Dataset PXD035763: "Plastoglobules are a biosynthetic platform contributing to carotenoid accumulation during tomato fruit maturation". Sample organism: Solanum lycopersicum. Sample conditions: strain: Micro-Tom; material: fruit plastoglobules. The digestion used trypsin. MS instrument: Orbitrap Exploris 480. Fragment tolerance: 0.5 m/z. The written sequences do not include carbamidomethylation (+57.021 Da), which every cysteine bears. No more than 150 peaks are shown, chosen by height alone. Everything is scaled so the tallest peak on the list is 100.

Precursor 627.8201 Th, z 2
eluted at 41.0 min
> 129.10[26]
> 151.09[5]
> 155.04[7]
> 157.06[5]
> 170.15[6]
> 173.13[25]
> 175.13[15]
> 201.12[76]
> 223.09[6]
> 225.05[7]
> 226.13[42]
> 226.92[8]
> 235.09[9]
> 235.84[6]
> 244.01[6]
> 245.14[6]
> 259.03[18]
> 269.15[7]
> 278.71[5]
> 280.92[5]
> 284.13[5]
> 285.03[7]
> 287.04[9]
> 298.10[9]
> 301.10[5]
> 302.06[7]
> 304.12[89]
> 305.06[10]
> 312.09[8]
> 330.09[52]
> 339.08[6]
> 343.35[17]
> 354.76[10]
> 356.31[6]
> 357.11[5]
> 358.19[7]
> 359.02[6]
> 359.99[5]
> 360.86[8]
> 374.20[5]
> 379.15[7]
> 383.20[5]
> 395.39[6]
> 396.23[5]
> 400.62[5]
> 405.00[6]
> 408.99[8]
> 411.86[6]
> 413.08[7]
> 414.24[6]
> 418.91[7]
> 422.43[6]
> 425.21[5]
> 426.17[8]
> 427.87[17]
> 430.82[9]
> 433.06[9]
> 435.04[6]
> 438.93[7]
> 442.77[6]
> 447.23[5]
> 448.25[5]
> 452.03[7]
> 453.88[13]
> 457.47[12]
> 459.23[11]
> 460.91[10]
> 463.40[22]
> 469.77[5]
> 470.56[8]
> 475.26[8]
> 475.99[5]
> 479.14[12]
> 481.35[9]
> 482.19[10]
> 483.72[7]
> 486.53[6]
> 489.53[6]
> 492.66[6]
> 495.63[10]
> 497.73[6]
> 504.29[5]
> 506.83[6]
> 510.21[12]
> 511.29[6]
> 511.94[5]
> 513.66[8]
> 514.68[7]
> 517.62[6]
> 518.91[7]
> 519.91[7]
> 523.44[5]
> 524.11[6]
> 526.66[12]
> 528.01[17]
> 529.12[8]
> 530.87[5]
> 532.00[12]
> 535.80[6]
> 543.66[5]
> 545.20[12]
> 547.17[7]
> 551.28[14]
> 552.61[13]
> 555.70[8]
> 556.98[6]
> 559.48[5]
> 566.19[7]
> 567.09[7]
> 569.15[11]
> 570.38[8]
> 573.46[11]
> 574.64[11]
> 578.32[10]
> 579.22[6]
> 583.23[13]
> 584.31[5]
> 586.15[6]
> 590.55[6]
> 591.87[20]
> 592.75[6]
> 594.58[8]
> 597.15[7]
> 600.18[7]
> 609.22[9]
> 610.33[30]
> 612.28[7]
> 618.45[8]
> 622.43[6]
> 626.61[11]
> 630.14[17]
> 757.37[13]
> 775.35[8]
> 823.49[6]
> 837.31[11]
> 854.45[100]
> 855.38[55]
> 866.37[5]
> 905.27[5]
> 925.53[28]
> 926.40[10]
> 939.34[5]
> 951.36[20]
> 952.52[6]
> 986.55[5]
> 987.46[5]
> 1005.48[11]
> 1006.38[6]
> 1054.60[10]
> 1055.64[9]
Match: AEEAPKPLDER 99%
Modifications: none; Explained intensity: 35%; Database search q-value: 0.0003; Protein match: SOUL heme-binding family protein (A0A3Q7IMP4); Species: Solanum lycopersicum; Order not shown by the fragments: A1-E2, K6-D9
Peak labels: 175.13: y1+; 304.12: y2+; 757.37: y6+; 854.45: y7+; 427.87: y7++; 925.53: y8+; 463.40: y8++; 1054.60: y9+; 201.12: b2+; 330.09: b3+; 951.36: b9+; 157.06: y1-H2O+; 612.28: y5-NH3+; 312.09: b3-H2O+; 383.20: b4-H2O+; 609.22: b6-NH3+; 173.13: a2+; 855.38: y7+ 13C; 926.40: y8+ 13C; 952.52: b9+ 13C